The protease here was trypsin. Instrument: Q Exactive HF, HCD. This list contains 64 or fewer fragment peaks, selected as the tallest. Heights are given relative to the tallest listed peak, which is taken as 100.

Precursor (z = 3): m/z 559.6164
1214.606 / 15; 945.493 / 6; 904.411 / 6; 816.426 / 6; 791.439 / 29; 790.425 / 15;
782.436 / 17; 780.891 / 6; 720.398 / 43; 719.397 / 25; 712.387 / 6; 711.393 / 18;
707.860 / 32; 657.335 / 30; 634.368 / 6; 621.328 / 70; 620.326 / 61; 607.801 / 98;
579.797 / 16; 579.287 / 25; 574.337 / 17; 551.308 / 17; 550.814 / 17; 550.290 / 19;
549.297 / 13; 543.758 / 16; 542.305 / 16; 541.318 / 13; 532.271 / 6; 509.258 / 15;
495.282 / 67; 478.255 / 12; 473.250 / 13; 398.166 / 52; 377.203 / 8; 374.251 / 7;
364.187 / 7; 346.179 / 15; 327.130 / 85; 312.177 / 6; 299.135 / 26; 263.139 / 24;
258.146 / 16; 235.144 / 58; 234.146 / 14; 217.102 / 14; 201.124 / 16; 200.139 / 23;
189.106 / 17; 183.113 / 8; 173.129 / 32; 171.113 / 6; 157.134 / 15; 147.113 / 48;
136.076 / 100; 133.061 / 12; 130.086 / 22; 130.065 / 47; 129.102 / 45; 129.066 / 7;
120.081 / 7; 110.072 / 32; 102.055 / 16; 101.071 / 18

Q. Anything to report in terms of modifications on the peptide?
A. No.

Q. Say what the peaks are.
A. immonium E (102.055); immonium H (110.072); y1-H2O (129.102); y1-NH3 (130.086); immonium Y (136.076); y1 (147.113); a2 (235.144); int(TVG) (258.146); b2 (263.139); b3-H2O (346.179); b3 (364.187); y3 (374.251); y8^2 (473.250); y5 (574.337); y10^2 (579.287); y11^2 (607.801); y12^2 (657.335); y13^2 (707.860); y6 (711.393); y7 (782.436); y8 (945.493); y11 (1214.606)

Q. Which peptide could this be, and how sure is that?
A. VYTVGPDYAHAEARK
Reliability: 0.99
Next best: none found

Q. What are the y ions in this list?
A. y1, y3, y5, y6, y7, y8, y10, y11, y12 and y13.

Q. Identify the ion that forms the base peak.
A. The peak at m/z 136.076 is the ion immonium Y, which here means the immonium ion of tyrosine.